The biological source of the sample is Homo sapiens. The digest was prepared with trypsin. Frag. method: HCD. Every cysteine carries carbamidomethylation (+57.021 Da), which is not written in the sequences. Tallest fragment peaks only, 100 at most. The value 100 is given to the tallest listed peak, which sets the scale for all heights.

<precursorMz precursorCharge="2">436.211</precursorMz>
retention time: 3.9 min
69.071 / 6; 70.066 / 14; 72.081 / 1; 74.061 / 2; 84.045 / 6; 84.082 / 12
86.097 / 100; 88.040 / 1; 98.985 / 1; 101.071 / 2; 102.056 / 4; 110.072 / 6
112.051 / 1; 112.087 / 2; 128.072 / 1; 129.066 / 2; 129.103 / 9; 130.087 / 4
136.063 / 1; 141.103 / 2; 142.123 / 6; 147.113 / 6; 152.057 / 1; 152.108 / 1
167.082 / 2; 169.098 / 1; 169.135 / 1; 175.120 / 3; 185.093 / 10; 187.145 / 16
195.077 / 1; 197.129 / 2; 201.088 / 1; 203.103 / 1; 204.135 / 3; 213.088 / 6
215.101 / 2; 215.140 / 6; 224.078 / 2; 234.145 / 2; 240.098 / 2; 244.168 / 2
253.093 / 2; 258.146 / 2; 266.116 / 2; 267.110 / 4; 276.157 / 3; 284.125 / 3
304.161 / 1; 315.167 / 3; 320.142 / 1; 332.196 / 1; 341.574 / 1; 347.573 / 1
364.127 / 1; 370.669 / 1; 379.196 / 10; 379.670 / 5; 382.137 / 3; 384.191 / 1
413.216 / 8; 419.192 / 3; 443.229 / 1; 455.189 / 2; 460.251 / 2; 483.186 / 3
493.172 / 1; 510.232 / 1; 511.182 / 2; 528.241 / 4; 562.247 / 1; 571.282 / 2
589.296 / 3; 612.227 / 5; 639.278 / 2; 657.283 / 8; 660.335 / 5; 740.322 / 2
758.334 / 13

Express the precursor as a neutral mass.
By the relation M = (m/z − 1.00728) × 2, M is 870.407 Da.

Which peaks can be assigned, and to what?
{"y1 +K": 147.113, "y2 +E": 276.157, "y3 +H": 413.216, "y4 +D": 528.241, "y5 +E": 657.283, "y6 +T": 758.334, "y6++": 379.670, "b2 +IT": 215.140, "y1-H2O": 129.103, "y1-NH3": 130.087, "y2-H2O": 258.146, "y4-H2O": 510.232, "y5-H2O": 639.278, "y5-H2O++": 320.142, "y6-H2O": 740.322, "y6-H2O++": 370.669, "b2-H2O": 197.129, "a2": 187.145, "internal DH": 253.093, "internal HE": 267.110, "internal EDH-H2O": 364.127, "internal EDH": 382.137, "internal TEDH": 483.186, "internal EDHE": 511.182, "imm(T)": 74.061, "imm(E-H2O)": 84.045, "imm(K-NH3)": 84.082, "imm(L/I)": 86.097, "imm(D)": 88.040, "imm(E)": 102.056, "imm(H)": 110.072}

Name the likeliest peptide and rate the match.
ITEDHEK
Certainty: 99%
Likely interfering peptide: DPAEQQGK [z=2] - y2 204.135, b2 213.088, b3 284.125, y3 332.196, y4 460.251, y5 589.296, y6 660.335